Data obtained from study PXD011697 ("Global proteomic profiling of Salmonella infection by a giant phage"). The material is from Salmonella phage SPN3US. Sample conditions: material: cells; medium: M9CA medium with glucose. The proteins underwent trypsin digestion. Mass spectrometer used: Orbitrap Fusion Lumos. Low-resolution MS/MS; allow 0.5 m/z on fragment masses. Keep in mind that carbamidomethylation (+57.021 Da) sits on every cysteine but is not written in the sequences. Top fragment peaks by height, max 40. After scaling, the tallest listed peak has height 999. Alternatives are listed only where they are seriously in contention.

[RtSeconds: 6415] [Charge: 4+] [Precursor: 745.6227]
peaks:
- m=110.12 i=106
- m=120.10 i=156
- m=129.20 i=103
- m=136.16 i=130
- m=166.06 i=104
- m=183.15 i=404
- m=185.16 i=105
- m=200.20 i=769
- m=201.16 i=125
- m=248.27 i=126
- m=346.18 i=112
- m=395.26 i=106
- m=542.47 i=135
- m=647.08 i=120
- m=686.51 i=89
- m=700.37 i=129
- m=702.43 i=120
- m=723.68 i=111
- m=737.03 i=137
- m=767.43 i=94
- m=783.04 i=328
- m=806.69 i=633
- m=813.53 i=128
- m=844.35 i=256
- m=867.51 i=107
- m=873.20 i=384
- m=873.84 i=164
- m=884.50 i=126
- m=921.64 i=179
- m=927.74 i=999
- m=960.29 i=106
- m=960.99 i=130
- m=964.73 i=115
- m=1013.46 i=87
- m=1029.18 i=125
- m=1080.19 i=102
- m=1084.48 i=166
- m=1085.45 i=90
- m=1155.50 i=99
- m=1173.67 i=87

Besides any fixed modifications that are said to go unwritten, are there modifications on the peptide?
No, nothing to report.

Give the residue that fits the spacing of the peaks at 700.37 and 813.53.
That is a gap of 113.16, so it matches leucine or isoleucine (L/I) (residue mass 113.08).

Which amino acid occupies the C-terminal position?
Lysine (K)

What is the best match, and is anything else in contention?
* AQYSIAGMTHGVVVGTDHAAEAITGFFTK	0.99

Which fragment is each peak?
y2	248.27
y3	395.26
y4	542.47
y6	700.37
y7	813.53
y8	884.50
y9	1013.46
y11	1155.50
y12²⁺	647.08
y19²⁺	960.99
y20²⁺	1029.18
y20³⁺	686.51
y23²⁺	1173.67
y23³⁺	783.04
y24³⁺	806.69
y26³⁺	873.20
y27³⁺	927.74
b2	200.20
y1-H2O	129.20
b2-NH3	183.15
b3-NH3 or b7²⁺	346.18
b17²⁺ or y25³⁺	844.35
y8-NH3 or y26-H2O³⁺	867.51
y10 or b22²⁺	1084.48
H immonium	110.12
F immonium	120.10
Y immonium	136.16